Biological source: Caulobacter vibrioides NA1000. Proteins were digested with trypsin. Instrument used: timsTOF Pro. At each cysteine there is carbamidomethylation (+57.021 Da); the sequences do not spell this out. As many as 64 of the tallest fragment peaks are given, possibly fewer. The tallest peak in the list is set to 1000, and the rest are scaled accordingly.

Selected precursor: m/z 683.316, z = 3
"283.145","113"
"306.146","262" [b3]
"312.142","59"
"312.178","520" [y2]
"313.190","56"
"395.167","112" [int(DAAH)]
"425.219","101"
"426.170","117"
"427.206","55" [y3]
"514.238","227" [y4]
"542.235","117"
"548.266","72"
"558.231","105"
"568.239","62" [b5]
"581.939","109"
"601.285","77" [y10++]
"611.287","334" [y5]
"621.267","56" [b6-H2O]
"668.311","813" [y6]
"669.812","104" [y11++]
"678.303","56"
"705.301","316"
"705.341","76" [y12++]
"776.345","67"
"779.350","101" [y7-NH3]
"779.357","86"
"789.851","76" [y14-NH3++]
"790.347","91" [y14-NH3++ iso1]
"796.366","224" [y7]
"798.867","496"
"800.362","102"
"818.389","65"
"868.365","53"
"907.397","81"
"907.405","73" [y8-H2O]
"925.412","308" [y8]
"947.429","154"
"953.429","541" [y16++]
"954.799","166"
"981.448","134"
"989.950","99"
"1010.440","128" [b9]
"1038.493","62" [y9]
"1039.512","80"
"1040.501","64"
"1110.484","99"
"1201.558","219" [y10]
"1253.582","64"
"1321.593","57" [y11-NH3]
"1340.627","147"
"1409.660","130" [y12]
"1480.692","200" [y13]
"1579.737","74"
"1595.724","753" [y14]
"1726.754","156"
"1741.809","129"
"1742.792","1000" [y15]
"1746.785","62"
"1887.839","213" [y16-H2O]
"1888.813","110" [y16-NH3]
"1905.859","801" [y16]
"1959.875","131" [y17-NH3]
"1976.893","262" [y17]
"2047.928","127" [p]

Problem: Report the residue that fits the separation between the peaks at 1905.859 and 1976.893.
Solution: The separation is 71.034, consistent with alanine (A) at residue mass 71.037.

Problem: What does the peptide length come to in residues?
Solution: Its length is 18 residues.

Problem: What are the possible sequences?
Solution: AAYFDAAHYIEQGPSDHR
How sure: 99%

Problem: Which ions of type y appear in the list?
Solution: y2, y3, y4, y5, y6, y7, y8, y9, y10, y11, y12, y13, y14, y15, y16 and y17.